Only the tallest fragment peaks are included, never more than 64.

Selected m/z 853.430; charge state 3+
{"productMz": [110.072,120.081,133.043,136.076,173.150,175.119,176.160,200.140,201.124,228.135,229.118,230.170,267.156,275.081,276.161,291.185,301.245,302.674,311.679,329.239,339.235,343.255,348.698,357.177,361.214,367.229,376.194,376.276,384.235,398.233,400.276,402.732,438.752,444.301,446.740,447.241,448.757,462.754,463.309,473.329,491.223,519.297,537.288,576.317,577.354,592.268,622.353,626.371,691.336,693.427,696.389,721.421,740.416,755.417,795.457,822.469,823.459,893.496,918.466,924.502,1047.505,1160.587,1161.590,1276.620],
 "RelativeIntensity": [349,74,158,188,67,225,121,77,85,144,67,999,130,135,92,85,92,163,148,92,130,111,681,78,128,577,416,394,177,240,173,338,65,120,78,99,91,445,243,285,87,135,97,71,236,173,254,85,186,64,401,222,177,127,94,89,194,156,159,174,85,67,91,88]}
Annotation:
376.28  y(1) +K[TMT6plex]
463.31  y(2) +S
577.35  y(3) +N
740.42  y(4) +Y
343.26  b(1) +[TMT6plex]-L
444.30  b(2) +T
291.19  b(3)++ +H
696.39  b(4) +D
348.70  b(4)++
795.46  b(5) +V
398.23  b(5)++
924.50  b(6) +E
462.75  b(6)++
519.30  b(7)++ +L
576.32  b(8)++ +N
357.18  ELN internal
110.07  imm. H
136.08  imm. Y
230.17  intact tag
Hits:
#1 [TMT6plex]-LTHDVELNLDYEM[Oxidation]YNSK[TMT6plex] [probable, 90%]
Modified residues: a TMT 6/10/11-plex tag on the N-terminus, oxidation on M13 and a TMT 6/10/11-plex tag on K17 | Bond coverage: 12 of 16 | Protein: Transferrin receptor protein 1 (Tfrc, Q62351) | Residues: 604-620 | Residues the ladder does not order: L9-M13

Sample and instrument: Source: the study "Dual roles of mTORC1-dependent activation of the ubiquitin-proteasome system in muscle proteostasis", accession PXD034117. Organism of origin: Mus musculus. Recorded for this sample: material: skeletal muscle. Protease for the digest: trypsin. What were the spectra measured on? Q Exactive HF.